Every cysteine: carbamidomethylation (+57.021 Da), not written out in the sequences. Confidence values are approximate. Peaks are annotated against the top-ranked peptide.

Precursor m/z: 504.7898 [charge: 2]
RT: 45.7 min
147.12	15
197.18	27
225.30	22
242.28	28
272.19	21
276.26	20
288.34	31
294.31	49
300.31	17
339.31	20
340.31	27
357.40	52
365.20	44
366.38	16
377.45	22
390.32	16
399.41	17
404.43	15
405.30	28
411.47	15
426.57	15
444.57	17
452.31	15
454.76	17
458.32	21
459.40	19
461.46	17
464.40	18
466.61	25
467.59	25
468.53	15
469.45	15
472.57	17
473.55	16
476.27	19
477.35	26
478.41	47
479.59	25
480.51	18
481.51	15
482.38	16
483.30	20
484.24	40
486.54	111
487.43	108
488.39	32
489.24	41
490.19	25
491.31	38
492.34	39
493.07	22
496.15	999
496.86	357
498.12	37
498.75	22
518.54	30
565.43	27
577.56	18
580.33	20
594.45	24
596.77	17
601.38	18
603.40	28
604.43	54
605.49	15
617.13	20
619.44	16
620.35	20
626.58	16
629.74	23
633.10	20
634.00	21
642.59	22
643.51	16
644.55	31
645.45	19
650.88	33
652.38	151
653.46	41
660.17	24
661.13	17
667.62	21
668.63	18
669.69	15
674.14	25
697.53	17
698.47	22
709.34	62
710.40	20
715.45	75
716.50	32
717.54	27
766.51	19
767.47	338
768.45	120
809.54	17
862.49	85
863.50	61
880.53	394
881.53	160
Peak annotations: 496.15 [prec-H2O^2], 880.53 [y8], 767.47 [y7], 881.53 [y8 iso1], 652.38 [y6], 768.45 [y7 iso1], 862.49 [b8], 715.45 [b7], 357.40 [b3], 294.31 [y2], 478.41 [y4], 365.20 [y3], 653.46 [y6 iso1], 716.50 [b7 iso1], 644.55 [b6], 242.28 [b2], 565.43 [y5], 340.31 [b3-NH3], 698.47 [b7-NH3], 225.30 [b2-NH3], 276.26 [y2-H2O], 339.31 [b3-H2O]
Call: KLDSSIAFK - near certain
Modifications: none; Molecular formula: C46H77N11O14; Calculated mass: 1007.5651 Da; Precursor mass error: -0.1 ppm; Cleavages seen: 8 of 8

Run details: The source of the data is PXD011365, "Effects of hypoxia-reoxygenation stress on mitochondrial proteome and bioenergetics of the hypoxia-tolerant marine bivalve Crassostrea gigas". The sample under study is from Magallana gigas. Proteins were cut into peptides with trypsin. Fragmentation by CID. Fragments were measured at unit resolution, so match them within 0.5 m/z.